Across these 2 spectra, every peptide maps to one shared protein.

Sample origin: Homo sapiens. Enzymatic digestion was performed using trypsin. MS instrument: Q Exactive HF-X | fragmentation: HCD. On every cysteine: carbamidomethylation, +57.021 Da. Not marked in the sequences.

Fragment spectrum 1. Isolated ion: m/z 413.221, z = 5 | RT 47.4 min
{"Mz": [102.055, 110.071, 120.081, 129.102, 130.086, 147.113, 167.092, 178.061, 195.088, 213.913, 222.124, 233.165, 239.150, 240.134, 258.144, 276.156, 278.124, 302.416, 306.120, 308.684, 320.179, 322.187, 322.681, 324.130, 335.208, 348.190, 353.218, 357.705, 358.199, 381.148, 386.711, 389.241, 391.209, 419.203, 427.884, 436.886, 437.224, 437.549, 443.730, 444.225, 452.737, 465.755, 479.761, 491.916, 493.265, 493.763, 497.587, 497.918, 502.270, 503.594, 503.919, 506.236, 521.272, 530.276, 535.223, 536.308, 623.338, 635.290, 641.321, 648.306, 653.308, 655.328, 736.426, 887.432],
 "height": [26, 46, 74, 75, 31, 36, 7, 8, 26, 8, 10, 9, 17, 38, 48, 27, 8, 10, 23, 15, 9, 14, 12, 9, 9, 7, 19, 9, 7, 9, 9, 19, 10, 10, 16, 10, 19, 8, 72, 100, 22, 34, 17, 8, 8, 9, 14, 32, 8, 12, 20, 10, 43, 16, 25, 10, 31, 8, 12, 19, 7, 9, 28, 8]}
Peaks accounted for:
- 444.225: y12(3+)
- 129.102: y1-18
- 120.081: b2-18(2+)
- 443.730: b9-18(2+)
- 258.144: y2-18
- 110.071: immonium H
- 521.272: y9-18(2+)
- 240.134: b2-17
- 147.113: y1
- 465.755: y8(2+)
- 623.338: y5
- 130.086: y1-17
- 736.426: y6
- 276.156: y2
- 195.088: GH internal
- 102.055: immonium E
- 306.120: EGH-18 internal
- 452.737: b9(2+)
- 389.241: y3
- 353.218: b3-17
- 239.150: b2-18
- 530.276: y9(2+)
- 322.187: b6-18(2+)
- 322.681: b6-17(2+)
- 536.308: y4
- 493.763: b10-18(2+) 13C
- 386.711: b8-17(2+)
- 324.130: EGH internal
- 357.705: b7-18(2+)
- 493.265: b10-18(2+)
- 502.270: b10(2+)
- 887.432: b9-17
- 167.092: GH-28 internal
- 358.199: b7-17(2+)
- 348.190: LSF internal
Potential peptides:
* QKLGPHAGDVEGHLSFLEK - 99%

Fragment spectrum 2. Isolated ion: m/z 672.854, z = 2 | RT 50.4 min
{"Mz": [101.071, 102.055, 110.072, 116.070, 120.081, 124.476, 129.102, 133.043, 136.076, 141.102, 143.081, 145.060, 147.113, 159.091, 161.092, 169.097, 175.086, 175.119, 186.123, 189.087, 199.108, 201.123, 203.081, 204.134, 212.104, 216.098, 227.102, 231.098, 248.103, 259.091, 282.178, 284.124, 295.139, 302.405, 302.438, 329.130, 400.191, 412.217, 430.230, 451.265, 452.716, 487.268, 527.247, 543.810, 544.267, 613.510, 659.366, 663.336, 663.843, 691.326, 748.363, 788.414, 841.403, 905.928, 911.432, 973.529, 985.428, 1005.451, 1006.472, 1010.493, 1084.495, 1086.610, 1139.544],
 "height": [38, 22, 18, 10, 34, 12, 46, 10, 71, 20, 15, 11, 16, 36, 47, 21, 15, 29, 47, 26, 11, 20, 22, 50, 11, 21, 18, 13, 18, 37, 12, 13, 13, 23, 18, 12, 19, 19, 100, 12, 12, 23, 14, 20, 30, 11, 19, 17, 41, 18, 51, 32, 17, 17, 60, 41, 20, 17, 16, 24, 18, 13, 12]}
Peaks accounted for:
- 911.432: b8-17
- 973.529: y8
- 663.843: precursor-18(2+)
- 259.091: b2
- 788.414: y6
- 175.119: y1
- 487.268: y8(2+)
- 102.055: a1
- 543.810: y9(2+)
- 659.366: y5
- 231.098: a2
- 1086.610: y9
Potential peptides:
* EEIGKELEELR - 95%

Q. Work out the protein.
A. Apolipoprotein A-IV (APOA4, P06727).

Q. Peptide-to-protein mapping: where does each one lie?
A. EEIGKELEELR (100-110), QKLGPHAGDVEGHLSFLEK (327-345).

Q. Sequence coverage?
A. 30 of the 396 residues, or 8%.